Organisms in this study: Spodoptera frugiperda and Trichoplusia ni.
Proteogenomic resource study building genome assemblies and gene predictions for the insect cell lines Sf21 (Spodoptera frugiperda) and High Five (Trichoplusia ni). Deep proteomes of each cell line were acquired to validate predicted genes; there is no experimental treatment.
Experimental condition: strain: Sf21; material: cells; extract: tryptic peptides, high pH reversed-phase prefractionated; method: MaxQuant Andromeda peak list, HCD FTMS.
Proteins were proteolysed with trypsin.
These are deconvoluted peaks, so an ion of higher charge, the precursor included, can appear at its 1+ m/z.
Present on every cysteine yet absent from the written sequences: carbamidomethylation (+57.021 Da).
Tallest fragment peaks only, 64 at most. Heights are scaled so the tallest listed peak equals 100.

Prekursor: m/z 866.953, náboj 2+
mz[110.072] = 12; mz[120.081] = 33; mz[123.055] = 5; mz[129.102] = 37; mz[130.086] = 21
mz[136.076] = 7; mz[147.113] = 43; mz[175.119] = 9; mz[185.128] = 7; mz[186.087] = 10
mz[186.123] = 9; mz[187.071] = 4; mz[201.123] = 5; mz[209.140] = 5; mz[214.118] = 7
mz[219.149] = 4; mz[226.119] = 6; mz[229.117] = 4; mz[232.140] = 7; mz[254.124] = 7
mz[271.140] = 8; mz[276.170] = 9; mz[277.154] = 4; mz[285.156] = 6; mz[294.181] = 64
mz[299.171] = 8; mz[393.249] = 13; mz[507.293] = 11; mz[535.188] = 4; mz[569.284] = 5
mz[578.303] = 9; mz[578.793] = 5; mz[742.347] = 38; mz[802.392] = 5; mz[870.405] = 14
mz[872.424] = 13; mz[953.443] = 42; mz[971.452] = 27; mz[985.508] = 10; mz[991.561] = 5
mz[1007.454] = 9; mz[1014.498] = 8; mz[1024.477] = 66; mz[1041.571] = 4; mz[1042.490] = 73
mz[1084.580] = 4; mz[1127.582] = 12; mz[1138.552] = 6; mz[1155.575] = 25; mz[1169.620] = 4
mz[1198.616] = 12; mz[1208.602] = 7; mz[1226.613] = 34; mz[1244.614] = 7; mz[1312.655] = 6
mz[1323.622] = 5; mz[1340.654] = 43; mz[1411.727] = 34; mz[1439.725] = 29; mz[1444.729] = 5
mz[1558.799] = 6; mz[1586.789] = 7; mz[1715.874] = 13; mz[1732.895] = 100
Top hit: NRLENDGATALANVFK 0.99
Theoretical neutral mass: 1731.8904 Da
Explained intensity: 84%
Cleavages seen: 9 of 15
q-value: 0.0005
Measured neutral mass: 1731.891 Da
Order not fixed by the main ion series: N1-D6, G7-A8
Fragment annotation:
1732.90	precursor+
1042.49	b10+
1024.48	b10-H2O+
294.18	y2+
147.11	y1+
1340.65	b13+
953.44	b9-H2O+
742.35	b6+
129.10	y1-H2O+
1226.61	b12+
1411.73	a14+
120.08	Imm-F
1439.73	b14+
971.45	b9+
1155.58	b11+
130.09	y1-NH3+
870.41	b8+
393.25	y3+
1127.58	a11+
1198.62	a12+
507.29	y4+
186.09	internal-AN
186.12	internal-NV-CO
276.17	y2-H2O+
1014.50	a10+
299.17	internal-LAN
185.13	internal-AL
1208.60	b12-H2O+
214.12	internal-NV
254.12	b2-NH3+
1586.79	b15+
285.16	internal-ANV
1558.80	a15+
1312.66	a13+
1138.55	b11-NH3+
569.28	b11-H2O++
991.56	y10+
1444.73	y14-H2O+
1323.62	b13-NH3+
277.15	y2-NH3+